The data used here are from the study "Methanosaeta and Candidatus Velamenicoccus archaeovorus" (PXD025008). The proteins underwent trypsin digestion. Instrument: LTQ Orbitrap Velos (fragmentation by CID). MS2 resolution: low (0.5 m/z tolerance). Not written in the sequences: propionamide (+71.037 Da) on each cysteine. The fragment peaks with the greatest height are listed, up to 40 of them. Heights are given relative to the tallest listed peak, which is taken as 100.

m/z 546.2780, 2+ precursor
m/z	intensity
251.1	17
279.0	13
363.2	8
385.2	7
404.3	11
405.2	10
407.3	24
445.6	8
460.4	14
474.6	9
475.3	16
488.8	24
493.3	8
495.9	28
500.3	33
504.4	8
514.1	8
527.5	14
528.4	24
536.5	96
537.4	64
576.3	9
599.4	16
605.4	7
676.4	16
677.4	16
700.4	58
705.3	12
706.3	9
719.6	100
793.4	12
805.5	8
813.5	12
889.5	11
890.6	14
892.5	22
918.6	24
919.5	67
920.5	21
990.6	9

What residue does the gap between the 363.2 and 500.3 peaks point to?
The residue mass of histidine (H) is 137.1, which matches the gap of 137.1.

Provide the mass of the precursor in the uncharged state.
Neutral mass = 2 × (m/z − 1.00728) = 1090.541 Da.

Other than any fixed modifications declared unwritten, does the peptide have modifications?
No, none to report.

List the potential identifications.
DYITVHTSR
Est. probability: 99%

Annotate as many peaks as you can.
a2+: 251.1
b2+: 279.0
y3+: 363.2
y7++: 407.3
b4-H2O+: 475.3
y8++: 488.8
b4+: 493.3
y4+: 500.3
y5+: 599.4
y6+: 700.4
y7+: 813.5

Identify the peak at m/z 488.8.
It is y8++ at m/z 488.8: the last 8 residues (YITVHTSR), charge 2+.

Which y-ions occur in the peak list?
y3, y4, y5, y6, y7 and y8.